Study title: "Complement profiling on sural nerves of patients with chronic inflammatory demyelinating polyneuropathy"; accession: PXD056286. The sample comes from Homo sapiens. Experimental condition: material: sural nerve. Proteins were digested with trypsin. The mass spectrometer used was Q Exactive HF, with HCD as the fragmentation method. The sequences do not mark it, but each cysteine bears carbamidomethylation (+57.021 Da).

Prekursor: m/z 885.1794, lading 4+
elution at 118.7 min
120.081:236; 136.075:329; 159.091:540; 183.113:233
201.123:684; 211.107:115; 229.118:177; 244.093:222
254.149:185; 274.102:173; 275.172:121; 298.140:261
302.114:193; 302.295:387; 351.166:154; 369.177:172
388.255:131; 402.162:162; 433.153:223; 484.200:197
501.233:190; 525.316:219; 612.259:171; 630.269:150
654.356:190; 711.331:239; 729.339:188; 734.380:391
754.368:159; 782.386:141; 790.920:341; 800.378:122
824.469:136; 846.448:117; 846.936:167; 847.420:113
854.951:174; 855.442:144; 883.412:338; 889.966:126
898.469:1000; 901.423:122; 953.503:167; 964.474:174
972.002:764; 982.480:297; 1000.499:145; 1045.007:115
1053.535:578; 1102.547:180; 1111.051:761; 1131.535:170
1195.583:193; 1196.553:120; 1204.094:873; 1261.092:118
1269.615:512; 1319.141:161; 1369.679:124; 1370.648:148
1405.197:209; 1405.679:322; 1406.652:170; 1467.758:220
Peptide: EVSADQVATVMWDYFSQLSNNAKEAVEHLQK
Est. probability: 99%
PTMs: none; Calculated monoisotopic mass: 3536.6882 Da; Error: +0.1 ppm; Matched intensity: 82%; Bonds covered: 20 of 30; Order not fixed by the main ion series: E1-V2, S3-Q6, S19-K23, A25-V26, Q30-K31
Peaks accounted for: 275.172 y2 +QK, 388.255 y3 +L, 525.316 y4 +H, 654.356 y5 +E, 824.469 y7 +AV, 953.503 y8 +E, 1467.758 y13, 734.380 y13^2, 790.920 y14^2 +L, 854.951 y15^2 +Q, 898.469 y16^2 +S, 972.002 y17^2 +F, 1053.535 y18^2 +Y, 1111.051 y19^2 +D, 1204.094 y20^2 +W, 1269.615 y21^2 +M, 1319.141 y22^2 +V, 1369.679 y23^2 +T, 1405.197 y24^2 +A, 229.118 b2 +EV, 630.269 b6, 729.339 b7 +V, 800.378 b8 +A, 901.423 b9 +T, 1000.499 b10 +V, 1131.535 b11 +M, 846.448 y15-NH3^2, 889.966 y16-NH3^2, 1102.547 y19-NH3^2, 1195.583 y20-NH3^2, 1261.092 y21-NH3^2, 211.107 b2-H2O, 298.140 b3-H2O, 369.177 b4-H2O, 484.200 b5-H2O, 612.259 b6-H2O, 711.331 b7-H2O, 883.412 b9-H2O, 982.480 b10-H2O, 201.123 a2, 244.093 int. DQ, 274.102 int. SAD, 302.114 int. WD, 402.162 int. SADQ, 433.153 int. MWD, 120.081 imm F, 136.075 imm Y, 159.091 imm W